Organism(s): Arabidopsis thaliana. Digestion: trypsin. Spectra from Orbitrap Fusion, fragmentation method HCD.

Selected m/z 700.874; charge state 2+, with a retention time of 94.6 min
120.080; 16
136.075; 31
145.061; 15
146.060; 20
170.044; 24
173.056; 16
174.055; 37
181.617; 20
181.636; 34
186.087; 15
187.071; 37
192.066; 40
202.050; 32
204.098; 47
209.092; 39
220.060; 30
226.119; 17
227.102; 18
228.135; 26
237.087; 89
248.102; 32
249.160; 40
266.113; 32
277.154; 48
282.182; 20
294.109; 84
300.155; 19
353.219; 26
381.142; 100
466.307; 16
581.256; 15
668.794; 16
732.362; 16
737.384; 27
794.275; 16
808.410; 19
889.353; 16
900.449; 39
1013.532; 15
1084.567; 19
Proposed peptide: LYAPESAPALALNA, high, 90%
Modified residues: none
Explained intensity: 31%
Measured neutral mass: 1399.733 Da
Marked peaks: 136.075 [Imm-Y], 186.087 [y(2)-H2O], 187.071 [y(2)-NH3], 204.098 [y(2)], 249.160 [a(2)], 277.154 [b(2)], 282.182 [int. PAL], 300.155 [y(3)-NH3], 353.219 [int. APAL], 732.362 [b(7)], 900.449 [b(9)], 1013.532 [b(10)], 1084.567 [b(11)]